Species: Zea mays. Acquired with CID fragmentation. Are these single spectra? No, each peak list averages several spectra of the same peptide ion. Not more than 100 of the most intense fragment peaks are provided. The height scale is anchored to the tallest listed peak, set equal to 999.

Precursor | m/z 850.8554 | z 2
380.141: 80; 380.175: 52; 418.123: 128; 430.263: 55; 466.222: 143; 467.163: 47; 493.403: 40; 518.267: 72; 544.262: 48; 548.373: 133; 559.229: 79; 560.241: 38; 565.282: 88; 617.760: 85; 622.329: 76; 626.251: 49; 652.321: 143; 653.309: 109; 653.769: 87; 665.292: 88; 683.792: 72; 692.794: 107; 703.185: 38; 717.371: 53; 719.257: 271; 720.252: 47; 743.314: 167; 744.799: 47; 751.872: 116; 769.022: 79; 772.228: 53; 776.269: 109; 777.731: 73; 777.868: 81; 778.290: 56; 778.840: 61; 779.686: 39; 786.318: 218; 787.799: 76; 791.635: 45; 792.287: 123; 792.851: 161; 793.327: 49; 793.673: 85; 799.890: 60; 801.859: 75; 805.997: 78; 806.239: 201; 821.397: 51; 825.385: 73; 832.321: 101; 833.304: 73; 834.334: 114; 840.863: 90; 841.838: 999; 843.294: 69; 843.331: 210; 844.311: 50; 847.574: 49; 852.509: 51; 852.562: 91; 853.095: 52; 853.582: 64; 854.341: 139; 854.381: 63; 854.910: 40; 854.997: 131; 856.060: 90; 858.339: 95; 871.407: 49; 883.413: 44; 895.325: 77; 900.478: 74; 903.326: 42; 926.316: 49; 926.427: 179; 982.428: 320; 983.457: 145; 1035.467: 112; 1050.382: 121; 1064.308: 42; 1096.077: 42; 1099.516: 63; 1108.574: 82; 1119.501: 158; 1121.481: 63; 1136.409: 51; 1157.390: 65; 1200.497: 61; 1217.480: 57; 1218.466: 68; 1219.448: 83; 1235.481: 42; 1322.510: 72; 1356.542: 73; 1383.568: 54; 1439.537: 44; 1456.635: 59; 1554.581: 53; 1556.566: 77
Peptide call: ESYSDHGGSESVFGDK
Estimated confidence: 99%
Elemental formula: C71H101N19O30
Theoretical neutral mass: 1699.6962 Da
Explained intensity: 33%
Bond coverage: 12 of 15
Stretches of unproven order: S2-Y3, S9-E10, F13-G14
Explained peaks:
* 841.838 = prec-18^2
* 982.428 = y10
* 719.257 = b6
* 786.318 = y15^2
* 1119.501 = y11
* 466.222 = y4
* 652.321 = y6
* 776.269 = b7
* 565.282 = y5
* 617.760 = y12^2
* 380.141 = b3
* 833.304 = b8
* 1218.466 = b12-18 13C
* 1217.480 = b12-18
* 1554.581 = b15
* 1136.409 = b11
* 720.252 = b14^2
* 467.163 = b4
* 1439.537 = b14
* 1235.481 = b12
* 560.241 = y11^2